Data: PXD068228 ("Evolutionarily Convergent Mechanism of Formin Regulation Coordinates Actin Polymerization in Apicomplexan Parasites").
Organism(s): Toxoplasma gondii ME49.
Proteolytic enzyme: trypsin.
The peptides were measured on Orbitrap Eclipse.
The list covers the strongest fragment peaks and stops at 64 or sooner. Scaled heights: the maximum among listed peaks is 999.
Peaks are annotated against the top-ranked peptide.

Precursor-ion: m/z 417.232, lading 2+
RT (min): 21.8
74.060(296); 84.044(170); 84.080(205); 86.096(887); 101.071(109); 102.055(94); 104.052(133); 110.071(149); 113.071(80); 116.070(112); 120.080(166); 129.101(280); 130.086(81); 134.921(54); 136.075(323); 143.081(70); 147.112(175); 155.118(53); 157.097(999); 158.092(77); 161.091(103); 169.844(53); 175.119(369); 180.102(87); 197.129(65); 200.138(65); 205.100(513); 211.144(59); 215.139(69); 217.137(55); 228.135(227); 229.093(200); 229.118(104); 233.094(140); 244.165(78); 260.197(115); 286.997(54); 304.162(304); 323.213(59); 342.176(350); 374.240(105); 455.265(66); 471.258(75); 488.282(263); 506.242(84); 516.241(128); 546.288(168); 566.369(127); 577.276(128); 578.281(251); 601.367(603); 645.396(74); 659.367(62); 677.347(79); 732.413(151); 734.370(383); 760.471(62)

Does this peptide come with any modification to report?
No.

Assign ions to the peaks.
86.10 imm. L/I | 601.37 y5 | 205.10 a2 | 342.18 internal INN | 74.06 a1 | 129.10 y1-H2O | 488.28 y4 | 84.08 imm. K-NH3 | 147.11 y1 | 732.41 y6 | 233.09 b2 | 104.05 imm. M | 260.20 y2 | 374.24 y3 | 130.09 y1-NH3 | 471.26 y4-NH3

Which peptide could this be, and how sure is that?
TMINNIK
Assignment confidence: 99%

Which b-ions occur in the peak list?
b2.

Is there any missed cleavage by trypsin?
Zero.